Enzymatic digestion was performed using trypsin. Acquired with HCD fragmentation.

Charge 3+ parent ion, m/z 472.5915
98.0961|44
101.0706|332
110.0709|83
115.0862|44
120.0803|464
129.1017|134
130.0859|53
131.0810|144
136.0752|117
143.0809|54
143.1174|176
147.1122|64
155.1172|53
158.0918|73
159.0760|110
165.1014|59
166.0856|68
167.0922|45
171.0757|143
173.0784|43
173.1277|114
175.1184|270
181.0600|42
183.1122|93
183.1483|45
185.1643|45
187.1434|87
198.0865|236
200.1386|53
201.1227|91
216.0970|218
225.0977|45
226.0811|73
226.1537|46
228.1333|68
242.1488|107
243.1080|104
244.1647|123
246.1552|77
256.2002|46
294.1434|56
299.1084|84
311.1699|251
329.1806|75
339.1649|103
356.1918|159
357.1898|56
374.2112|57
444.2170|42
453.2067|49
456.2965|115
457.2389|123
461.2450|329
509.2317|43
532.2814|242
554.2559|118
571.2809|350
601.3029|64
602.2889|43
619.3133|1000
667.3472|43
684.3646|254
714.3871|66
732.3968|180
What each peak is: 175.1184 (y1), 246.1552 (y2), 374.2112 (y3), 461.2450 (y4), 532.2814 (y5), 619.3133 (y6), 732.3968 (y7), 216.0970 (b2), 329.1806 (b3), 457.2389 (b4), 571.2809 (b5), 684.3646 (b6), 158.0918 (y1-17), 357.1898 (y3-17), 444.2170 (y4-17), 601.3029 (y6-18), 602.2889 (y6-17), 714.3871 (y7-18), 198.0865 (b2-18), 311.1699 (b3-18), 554.2559 (b5-17), 101.0706 (a1), 131.0810 (int. SA-28), 159.0760 (int. SA), 173.1277 (int. SL-28), 183.1122 (int. SL-18), 200.1386 (int. NL-28), 201.1227 (int. SL), 228.1333 (int. NL), 242.1488 (int. LQ), 243.1080 (int. QN), 356.1918 (int. LQN)
Match: (+57.02)-ASLQNLLSASQAR
Conf.: moderate, 75%
Competing matches: -